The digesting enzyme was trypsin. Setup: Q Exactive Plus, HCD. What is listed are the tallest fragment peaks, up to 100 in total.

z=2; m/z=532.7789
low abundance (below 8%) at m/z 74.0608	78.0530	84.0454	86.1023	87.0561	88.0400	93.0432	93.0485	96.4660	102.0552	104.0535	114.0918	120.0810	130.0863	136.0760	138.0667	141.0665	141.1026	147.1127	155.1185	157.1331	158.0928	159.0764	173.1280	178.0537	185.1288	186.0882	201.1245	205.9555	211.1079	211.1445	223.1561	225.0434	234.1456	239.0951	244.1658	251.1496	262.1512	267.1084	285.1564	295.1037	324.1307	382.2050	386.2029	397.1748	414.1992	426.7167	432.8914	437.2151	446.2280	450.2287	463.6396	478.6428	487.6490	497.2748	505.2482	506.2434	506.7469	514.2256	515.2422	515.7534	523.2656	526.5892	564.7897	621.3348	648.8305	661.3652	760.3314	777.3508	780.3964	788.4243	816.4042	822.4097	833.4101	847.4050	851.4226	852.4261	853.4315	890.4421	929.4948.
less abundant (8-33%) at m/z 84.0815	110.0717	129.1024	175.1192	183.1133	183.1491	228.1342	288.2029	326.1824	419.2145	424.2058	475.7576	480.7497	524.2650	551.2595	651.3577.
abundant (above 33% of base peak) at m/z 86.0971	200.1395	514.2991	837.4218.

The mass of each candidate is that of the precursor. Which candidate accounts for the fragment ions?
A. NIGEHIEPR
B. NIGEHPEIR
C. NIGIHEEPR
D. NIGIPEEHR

Which one? B, NIGEHPEIR. How many b and y ions does each candidate match? 13 for A, 15 for B, 8 for C and 8 for D.

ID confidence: 99%
Peak assignments: 175.1192 = y1, 288.2029 = y2, 514.2991 = y4, 651.3577 = y5, 326.1824 = y5^2, 780.3964 = y6, 837.4218 = y7, 419.2145 = y7^2, 475.7576 = y8^2, 228.1342 = b2, 285.1564 = b3, 414.1992 = b4, 551.2595 = b5, 777.3508 = b7, 890.4421 = b8, 158.0928 = y1-NH3, 497.2748 = y4-NH3, 211.1079 = b2-NH3, 397.1748 = b4-NH3, 760.3314 = b7-NH3, 87.0561 = a1, 200.1395 = a2, 386.2029 = a4, 523.2656 = a5, 524.2650 = parent-NH3^2, 267.1084 = internal EH, 324.1307 = internal GEH, 437.2151 = internal IGEH, 84.0454 = E-H2O immonium, 86.0971 = L/I immonium, 102.0552 = E immonium, 110.0717 = H immonium